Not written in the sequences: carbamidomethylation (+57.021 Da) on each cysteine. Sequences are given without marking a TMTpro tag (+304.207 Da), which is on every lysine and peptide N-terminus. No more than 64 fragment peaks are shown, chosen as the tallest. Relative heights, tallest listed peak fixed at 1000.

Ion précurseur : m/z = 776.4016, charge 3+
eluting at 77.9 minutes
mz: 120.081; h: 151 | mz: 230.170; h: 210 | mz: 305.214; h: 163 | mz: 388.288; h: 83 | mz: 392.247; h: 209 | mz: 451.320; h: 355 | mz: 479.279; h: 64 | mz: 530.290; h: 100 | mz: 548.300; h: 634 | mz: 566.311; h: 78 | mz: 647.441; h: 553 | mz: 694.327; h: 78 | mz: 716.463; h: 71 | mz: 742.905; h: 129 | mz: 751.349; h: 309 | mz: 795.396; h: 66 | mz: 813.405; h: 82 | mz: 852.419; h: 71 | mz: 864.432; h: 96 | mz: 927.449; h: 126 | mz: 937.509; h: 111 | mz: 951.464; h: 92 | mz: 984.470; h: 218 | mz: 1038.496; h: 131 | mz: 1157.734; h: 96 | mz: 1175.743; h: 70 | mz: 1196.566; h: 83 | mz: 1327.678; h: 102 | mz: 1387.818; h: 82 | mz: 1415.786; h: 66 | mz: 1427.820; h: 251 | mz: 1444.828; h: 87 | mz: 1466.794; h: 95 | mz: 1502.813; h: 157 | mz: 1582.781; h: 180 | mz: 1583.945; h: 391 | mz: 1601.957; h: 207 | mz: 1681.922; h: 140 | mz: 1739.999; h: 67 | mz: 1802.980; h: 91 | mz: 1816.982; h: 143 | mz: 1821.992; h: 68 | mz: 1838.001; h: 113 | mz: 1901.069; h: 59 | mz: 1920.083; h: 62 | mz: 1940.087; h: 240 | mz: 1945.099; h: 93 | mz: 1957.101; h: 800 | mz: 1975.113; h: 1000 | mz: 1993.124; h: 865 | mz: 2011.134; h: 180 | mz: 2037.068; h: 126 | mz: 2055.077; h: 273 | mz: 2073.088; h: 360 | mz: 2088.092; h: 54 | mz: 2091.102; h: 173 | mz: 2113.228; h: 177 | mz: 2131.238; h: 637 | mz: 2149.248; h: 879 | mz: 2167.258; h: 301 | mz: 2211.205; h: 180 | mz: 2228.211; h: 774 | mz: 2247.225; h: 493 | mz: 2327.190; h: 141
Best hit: SSS[+79.9663]PVTELTARS[+79.9663]PVK (75%); SSS[+79.9663]PVT[+79.9663]ELTARSPVK (10%); SSSPVT[+79.9663]ELTARS[+79.9663]PVK (10%)
Protein's organism: Mus musculus
Interpreted peaks (top candidate):
| m/z | ion |
|---|---|
| 548.300 | b3-H3PO4 |
| 647.441 | y3 |
| 1583.945 | y12-H3PO4 |
| 451.320 | y1 |
| 392.247 | b1 |
| 1582.781 | b12-H3PO4 |
| 305.214 | intact tag |
| 2327.190 | p |
| 1681.922 | y12 |
| 1157.734 | y8-H3PO4 |
| 1387.818 | y10-H3PO4 |
| 716.463 | y4-H3PO4 |
| 1415.786 | b11-H3PO4 |
| 479.279 | b2 |

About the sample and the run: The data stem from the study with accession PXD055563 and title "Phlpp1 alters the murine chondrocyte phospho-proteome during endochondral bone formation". Biological source: Mus musculus. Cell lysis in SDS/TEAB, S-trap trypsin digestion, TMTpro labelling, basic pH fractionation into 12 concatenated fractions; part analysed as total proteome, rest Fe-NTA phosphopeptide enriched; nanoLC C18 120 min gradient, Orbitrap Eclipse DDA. Protease: trypsin.